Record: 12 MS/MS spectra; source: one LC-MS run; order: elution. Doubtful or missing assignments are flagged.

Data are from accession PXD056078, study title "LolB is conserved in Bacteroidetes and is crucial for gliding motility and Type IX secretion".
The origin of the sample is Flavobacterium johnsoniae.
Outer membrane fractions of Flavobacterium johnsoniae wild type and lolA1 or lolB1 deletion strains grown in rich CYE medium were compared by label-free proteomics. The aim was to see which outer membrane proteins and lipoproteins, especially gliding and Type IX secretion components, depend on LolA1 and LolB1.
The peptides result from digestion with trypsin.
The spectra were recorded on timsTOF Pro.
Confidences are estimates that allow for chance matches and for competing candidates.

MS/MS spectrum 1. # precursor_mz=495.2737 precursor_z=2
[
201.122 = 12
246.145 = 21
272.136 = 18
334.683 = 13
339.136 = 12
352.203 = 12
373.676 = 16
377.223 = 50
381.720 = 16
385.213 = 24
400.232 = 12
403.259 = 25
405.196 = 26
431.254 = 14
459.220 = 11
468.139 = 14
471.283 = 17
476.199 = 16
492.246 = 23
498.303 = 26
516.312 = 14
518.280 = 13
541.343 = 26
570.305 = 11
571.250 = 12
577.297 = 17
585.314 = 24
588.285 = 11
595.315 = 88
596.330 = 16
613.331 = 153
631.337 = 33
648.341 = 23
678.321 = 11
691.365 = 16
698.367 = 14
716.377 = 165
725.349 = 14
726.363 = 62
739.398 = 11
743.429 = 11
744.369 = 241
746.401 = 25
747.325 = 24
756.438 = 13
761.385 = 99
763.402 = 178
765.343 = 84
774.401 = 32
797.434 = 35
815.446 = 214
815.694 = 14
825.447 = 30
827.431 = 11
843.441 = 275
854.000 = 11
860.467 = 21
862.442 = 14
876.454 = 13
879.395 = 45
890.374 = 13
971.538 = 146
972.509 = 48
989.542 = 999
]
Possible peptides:
  EVIRDMVK (80%)
  another sequence or form (20%)
Precursor neutral mass: 988.533 Da
Peak annotations:
[
201.122 = 12 a2
246.145 = 21 ?
272.136 = 18 ?
334.683 = 13 ?
339.136 = 12 ?
352.203 = 12 ?
373.676 = 16 ?
377.223 = 50 y3
381.720 = 16 ?
385.213 = 24 ?
400.232 = 12 ?
403.259 = 25 ?
405.196 = 26 ?
431.254 = 14 ?
459.220 = 11 ?
468.139 = 14 ?
471.283 = 17 ?
476.199 = 16 ?
492.246 = 23 y4
498.303 = 26 b4
516.312 = 14 ?
518.280 = 13 ?
541.343 = 26 ?
570.305 = 11 ?
571.250 = 12 ?
577.297 = 17 ?
585.314 = 24 ?
588.285 = 11 ?
595.315 = 88 b5-H2O
596.330 = 16 ?
613.331 = 153 b5
631.337 = 33 ?
648.341 = 23 y5
678.321 = 11 ?
691.365 = 16 ?
698.367 = 14 ?
716.377 = 165 a6
725.349 = 14 ?
726.363 = 62 b6-H2O
739.398 = 11 ?
743.429 = 11 y6-H2O
744.369 = 241 b6
746.401 = 25 ?
747.325 = 24 ?
756.438 = 13 ?
761.385 = 99 ?
763.402 = 178 ?
765.343 = 84 ?
774.401 = 32 ?
797.434 = 35 ?
815.446 = 214 a7
815.694 = 14 ?
825.447 = 30 ?
827.431 = 11 ?
843.441 = 275 b7
854.000 = 11 ?
860.467 = 21 ?
862.442 = 14 ?
876.454 = 13 ?
879.395 = 45 ?
890.374 = 13 ?
971.538 = 146 ?
972.509 = 48 ?
989.542 = 999 p
]

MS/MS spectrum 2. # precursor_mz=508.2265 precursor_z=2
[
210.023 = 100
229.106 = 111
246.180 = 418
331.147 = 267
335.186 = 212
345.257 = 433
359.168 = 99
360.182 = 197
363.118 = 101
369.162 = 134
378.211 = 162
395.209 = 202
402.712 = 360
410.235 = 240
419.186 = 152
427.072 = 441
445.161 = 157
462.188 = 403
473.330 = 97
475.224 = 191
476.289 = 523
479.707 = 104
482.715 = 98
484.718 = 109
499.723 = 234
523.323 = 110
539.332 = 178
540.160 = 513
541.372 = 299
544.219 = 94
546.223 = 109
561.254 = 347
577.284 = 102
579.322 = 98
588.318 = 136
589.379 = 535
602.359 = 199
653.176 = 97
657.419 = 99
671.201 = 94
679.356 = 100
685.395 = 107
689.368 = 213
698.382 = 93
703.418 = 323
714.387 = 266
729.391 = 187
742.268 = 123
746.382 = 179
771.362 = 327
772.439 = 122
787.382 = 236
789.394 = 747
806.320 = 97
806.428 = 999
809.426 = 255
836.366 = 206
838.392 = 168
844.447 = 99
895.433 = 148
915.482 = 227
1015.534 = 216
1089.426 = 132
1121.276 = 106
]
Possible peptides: unidentified
Precursor neutral mass: 1014.438 Da

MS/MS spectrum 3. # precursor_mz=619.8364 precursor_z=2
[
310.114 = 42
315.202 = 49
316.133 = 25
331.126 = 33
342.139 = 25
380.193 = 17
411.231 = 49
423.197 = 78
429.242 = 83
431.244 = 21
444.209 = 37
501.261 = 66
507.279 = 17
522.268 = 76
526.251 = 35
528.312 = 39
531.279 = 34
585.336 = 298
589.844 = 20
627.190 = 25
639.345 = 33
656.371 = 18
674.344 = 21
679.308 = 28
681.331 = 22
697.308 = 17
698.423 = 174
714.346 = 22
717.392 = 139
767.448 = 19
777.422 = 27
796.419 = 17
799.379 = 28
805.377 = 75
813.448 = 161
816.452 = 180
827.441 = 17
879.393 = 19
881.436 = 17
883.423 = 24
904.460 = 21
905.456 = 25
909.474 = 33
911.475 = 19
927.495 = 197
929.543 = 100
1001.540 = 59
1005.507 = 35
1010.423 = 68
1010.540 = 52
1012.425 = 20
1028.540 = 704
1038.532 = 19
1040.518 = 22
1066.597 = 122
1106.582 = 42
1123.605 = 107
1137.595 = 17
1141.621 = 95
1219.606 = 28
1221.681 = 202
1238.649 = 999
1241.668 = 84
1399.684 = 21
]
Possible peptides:
  DISIVYNSISK (45%)
  another sequence or form (55%)
Precursor neutral mass: 1237.658 Da
Peak annotations:
[
310.114 = 42 ?
315.202 = 49 ?
316.133 = 25 ?
331.126 = 33 ?
342.139 = 25 ?
380.193 = 17 ?
411.231 = 49 b4-H2O
423.197 = 78 ?
429.242 = 83 b4
431.244 = 21 ?
444.209 = 37 ?
501.261 = 66 ?
507.279 = 17 ?
522.268 = 76 ?
526.251 = 35 ?
528.312 = 39 b5
531.279 = 34 y5-NH3
585.336 = 298 ?
589.844 = 20 ?
627.190 = 25 ?
639.345 = 33 ?
656.371 = 18 ?
674.344 = 21 ?
679.308 = 28 ?
681.331 = 22 ?
697.308 = 17 ?
698.423 = 174 ?
714.346 = 22 ?
717.392 = 139 ?
767.448 = 19 ?
777.422 = 27 ?
796.419 = 17 ?
799.379 = 28 ?
805.377 = 75 ?
813.448 = 161 ?
816.452 = 180 ?
827.441 = 17 ?
879.393 = 19 ?
881.436 = 17 ?
883.423 = 24 ?
904.460 = 21 ?
905.456 = 25 ?
909.474 = 33 ?
911.475 = 19 ?
927.495 = 197 ?
929.543 = 100 ?
1001.540 = 59 ?
1005.507 = 35 b9
1010.423 = 68 ?
1010.540 = 52 y9
1012.425 = 20 ?
1028.540 = 704 ?
1038.532 = 19 ?
1040.518 = 22 ?
1066.597 = 122 ?
1106.582 = 42 ?
1123.605 = 107 ?
1137.595 = 17 ?
1141.621 = 95 ?
1219.606 = 28 ?
1221.681 = 202 ?
1238.649 = 999 ?
1241.668 = 84 ?
1399.684 = 21 ?
]

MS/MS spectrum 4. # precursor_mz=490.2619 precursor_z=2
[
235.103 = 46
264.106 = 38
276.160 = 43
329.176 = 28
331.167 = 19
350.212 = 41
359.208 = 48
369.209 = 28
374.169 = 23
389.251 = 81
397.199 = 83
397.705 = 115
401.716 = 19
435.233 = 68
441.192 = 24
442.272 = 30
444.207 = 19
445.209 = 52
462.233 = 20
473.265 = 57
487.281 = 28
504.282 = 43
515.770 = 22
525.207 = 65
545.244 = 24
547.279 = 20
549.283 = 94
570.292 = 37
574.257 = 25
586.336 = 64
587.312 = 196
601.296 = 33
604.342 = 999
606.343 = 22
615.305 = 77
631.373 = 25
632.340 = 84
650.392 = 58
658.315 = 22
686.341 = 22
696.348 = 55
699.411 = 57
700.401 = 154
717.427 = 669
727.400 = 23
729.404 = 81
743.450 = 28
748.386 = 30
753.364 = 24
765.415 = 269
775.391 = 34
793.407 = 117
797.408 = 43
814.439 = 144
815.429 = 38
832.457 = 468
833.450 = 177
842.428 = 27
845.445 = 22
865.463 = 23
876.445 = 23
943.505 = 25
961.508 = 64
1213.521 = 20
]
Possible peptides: no confident match
Precursor neutral mass: 978.509 Da

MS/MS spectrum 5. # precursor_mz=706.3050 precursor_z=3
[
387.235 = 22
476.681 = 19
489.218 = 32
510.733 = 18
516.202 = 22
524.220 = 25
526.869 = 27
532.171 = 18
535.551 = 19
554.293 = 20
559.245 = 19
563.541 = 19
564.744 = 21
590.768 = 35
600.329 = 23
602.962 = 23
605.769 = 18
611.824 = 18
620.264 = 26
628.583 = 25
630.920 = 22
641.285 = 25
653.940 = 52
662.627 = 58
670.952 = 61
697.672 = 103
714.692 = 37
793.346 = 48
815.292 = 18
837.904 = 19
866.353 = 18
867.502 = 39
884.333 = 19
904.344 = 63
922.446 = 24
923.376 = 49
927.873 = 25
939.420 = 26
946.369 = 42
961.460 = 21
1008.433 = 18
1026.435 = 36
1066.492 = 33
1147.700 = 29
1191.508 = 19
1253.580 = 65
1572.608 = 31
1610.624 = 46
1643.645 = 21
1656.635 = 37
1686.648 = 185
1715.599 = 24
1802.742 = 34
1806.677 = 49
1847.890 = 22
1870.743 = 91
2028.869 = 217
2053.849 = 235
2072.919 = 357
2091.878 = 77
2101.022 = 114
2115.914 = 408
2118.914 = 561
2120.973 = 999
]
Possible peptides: unidentified
Precursor neutral mass: 2115.893 Da

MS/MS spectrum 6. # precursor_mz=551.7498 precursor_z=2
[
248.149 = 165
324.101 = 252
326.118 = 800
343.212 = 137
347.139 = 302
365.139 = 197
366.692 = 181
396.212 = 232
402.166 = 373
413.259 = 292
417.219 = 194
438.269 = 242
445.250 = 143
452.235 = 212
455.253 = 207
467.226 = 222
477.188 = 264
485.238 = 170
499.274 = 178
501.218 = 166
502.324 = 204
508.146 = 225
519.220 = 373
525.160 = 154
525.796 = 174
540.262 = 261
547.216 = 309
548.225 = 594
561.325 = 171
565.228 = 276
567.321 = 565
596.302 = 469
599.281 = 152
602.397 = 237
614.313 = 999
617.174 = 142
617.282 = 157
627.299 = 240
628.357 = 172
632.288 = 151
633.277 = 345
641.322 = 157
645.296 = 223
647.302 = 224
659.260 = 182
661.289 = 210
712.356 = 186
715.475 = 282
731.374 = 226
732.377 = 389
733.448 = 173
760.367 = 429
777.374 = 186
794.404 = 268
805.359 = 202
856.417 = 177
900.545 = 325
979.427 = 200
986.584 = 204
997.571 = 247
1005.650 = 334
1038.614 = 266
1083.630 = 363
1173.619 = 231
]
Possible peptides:
  LVAENSYC[Carbamidomethyl]F (45%)
  another sequence or form (55%)
Precursor neutral mass: 1101.485 Da
Peak annotations:
[
248.149 = 165 ?
324.101 = 252 ?
326.118 = 800 y2
343.212 = 137 ?
347.139 = 302 ?
365.139 = 197 ?
366.692 = 181 ?
396.212 = 232 ?
402.166 = 373 ?
413.259 = 292 ?
417.219 = 194 ?
438.269 = 242 ?
445.250 = 143 ?
452.235 = 212 ?
455.253 = 207 ?
467.226 = 222 ?
477.188 = 264 ?
485.238 = 170 ?
499.274 = 178 ?
501.218 = 166 ?
502.324 = 204 ?
508.146 = 225 ?
519.220 = 373 ?
525.160 = 154 ?
525.796 = 174 ?
540.262 = 261 ?
547.216 = 309 ?
548.225 = 594 ?
561.325 = 171 ?
565.228 = 276 ?
567.321 = 565 ?
596.302 = 469 b6-H2O
599.281 = 152 ?
602.397 = 237 ?
614.313 = 999 b6
617.174 = 142 ?
617.282 = 157 ?
627.299 = 240 ?
628.357 = 172 ?
632.288 = 151 ?
633.277 = 345 ?
641.322 = 157 ?
645.296 = 223 ?
647.302 = 224 ?
659.260 = 182 ?
661.289 = 210 ?
712.356 = 186 ?
715.475 = 282 ?
731.374 = 226 ?
732.377 = 389 ?
733.448 = 173 ?
760.367 = 429 ?
777.374 = 186 b7
794.404 = 268 ?
805.359 = 202 ?
856.417 = 177 ?
900.545 = 325 ?
979.427 = 200 ?
986.584 = 204 ?
997.571 = 247 ?
1005.650 = 334 ?
1038.614 = 266 ?
1083.630 = 363 ?
1173.619 = 231 ?
]

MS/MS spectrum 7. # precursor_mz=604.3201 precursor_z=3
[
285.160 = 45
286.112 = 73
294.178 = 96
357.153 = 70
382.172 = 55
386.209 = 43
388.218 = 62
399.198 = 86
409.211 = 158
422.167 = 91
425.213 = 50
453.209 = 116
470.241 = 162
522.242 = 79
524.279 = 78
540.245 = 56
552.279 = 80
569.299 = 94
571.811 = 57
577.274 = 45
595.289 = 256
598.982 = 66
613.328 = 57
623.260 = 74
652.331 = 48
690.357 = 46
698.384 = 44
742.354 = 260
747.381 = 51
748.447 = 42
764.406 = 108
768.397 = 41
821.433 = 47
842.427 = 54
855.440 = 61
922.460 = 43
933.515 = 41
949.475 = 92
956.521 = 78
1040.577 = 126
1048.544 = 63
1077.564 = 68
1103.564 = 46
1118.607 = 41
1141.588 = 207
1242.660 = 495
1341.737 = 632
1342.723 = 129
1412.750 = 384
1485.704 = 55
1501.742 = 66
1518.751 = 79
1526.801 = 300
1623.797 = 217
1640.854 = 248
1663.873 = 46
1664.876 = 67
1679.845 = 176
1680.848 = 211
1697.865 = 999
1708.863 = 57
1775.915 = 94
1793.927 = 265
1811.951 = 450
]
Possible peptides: no peptide assigned
Precursor neutral mass: 1809.938 Da

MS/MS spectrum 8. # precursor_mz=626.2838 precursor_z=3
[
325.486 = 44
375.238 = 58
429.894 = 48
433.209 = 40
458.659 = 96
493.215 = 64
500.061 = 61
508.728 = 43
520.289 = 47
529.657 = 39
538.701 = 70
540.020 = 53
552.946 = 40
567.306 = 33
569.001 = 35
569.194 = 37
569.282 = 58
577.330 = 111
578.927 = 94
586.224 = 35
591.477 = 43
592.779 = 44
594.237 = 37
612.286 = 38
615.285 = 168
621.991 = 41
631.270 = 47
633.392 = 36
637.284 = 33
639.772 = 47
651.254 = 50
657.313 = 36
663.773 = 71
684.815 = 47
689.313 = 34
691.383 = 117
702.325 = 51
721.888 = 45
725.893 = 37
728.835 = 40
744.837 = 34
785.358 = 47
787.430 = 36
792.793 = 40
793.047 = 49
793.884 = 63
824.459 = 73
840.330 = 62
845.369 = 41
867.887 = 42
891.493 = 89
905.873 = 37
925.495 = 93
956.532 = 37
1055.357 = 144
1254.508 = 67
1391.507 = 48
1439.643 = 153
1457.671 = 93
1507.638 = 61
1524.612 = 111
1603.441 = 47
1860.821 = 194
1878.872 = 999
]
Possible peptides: no peptide assigned
Precursor neutral mass: 1875.830 Da

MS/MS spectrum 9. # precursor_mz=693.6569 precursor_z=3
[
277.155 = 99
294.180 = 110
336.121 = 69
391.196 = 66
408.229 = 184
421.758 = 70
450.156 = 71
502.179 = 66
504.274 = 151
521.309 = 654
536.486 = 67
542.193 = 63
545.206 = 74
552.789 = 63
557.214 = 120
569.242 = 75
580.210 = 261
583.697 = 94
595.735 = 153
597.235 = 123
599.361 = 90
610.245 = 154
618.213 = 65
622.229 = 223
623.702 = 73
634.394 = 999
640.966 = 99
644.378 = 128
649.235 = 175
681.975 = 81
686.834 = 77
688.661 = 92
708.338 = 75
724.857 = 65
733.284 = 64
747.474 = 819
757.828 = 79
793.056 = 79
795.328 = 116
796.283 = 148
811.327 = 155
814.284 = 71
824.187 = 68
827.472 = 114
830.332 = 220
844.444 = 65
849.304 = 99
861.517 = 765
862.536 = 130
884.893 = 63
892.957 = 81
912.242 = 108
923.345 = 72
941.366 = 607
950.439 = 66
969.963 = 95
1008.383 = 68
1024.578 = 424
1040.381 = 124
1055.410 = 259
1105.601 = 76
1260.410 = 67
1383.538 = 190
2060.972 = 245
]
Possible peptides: no reliable match
Precursor neutral mass: 2077.949 Da

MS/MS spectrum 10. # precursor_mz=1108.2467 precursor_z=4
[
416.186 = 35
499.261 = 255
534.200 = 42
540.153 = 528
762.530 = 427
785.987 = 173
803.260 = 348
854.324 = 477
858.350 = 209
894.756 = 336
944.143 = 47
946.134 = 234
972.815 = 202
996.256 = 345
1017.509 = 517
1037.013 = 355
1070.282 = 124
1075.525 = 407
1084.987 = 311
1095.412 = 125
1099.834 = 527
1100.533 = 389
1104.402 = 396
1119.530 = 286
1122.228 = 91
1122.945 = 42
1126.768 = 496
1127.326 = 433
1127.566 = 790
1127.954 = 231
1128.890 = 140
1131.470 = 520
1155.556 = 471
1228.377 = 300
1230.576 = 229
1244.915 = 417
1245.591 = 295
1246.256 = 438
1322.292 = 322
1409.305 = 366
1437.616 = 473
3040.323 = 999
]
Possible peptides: unassigned
Precursor neutral mass: 4428.958 Da

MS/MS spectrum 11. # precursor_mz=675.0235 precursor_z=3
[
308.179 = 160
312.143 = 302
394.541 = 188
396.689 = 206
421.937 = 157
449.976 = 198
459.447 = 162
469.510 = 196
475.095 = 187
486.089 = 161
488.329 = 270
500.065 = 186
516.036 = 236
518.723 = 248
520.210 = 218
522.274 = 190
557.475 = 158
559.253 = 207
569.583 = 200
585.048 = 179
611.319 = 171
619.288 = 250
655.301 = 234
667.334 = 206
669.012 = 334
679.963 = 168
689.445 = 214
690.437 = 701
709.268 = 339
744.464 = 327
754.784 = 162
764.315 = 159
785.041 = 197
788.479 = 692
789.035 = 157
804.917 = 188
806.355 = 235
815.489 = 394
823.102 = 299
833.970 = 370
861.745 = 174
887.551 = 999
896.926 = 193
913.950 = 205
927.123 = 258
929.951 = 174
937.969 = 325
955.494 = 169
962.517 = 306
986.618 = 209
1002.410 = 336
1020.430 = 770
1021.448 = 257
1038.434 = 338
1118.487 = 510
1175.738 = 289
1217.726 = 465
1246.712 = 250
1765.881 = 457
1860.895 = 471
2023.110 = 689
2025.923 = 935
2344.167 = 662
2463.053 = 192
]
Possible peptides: unassigned
Precursor neutral mass: 2022.049 Da

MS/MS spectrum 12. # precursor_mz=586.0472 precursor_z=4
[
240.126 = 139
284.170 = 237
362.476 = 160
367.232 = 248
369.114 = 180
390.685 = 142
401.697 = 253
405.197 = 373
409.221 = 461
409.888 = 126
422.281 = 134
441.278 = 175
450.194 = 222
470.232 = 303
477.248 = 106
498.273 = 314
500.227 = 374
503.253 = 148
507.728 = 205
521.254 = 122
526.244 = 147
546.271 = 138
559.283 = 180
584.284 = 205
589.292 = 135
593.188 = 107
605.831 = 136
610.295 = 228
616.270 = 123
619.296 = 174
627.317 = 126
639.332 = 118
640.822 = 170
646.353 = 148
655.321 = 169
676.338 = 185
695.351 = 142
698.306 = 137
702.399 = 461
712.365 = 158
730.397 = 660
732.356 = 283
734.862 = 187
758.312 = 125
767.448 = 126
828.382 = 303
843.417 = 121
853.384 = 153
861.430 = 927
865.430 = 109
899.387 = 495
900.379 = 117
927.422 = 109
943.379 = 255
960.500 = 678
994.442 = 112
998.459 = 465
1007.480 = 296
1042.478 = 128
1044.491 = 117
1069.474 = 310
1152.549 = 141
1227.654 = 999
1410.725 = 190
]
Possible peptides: not identified
Precursor neutral mass: 2340.160 Da